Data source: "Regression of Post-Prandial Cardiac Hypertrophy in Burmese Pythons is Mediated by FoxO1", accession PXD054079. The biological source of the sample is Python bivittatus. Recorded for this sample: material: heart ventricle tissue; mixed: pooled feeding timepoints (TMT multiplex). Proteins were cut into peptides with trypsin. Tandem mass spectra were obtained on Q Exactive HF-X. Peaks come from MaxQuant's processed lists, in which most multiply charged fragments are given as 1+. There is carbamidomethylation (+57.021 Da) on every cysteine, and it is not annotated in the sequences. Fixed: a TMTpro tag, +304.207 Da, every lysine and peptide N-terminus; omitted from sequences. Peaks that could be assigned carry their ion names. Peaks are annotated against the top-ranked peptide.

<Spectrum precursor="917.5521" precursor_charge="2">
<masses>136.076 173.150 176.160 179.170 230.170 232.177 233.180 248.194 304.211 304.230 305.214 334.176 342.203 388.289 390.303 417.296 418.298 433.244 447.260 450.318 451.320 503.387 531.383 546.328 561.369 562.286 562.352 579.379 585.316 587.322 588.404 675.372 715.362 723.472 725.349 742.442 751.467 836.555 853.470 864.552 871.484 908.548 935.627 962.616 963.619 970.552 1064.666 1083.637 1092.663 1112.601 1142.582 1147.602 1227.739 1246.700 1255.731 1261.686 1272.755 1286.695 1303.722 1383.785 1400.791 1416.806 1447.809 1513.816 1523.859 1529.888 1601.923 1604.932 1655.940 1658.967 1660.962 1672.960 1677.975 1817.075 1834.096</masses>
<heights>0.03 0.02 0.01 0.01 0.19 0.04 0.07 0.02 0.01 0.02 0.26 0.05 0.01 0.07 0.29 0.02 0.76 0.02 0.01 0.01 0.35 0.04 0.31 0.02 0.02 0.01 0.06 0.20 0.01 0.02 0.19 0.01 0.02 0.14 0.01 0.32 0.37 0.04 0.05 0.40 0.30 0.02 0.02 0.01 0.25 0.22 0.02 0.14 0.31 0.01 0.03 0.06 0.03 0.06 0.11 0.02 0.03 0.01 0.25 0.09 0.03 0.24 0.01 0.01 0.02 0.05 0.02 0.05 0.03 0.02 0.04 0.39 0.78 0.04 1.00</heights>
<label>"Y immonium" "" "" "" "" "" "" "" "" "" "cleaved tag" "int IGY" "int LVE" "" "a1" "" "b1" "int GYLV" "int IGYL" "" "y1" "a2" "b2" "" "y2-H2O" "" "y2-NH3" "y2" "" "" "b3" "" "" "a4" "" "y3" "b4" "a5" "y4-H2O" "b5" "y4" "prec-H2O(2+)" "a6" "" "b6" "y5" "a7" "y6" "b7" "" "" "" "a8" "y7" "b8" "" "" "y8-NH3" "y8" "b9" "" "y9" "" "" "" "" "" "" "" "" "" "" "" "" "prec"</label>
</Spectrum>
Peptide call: IIGYLVEYQK (0.99)
Modifications: only the fixed ones
Formula: C75[13C]14H142N14[15N]4O22
Calculated monoisotopic mass: 1833.0897 Da
Error: -0.0 ppm
From protein: Titin (TTN, A0A9F5I8Y1)
Residues: 16439-16448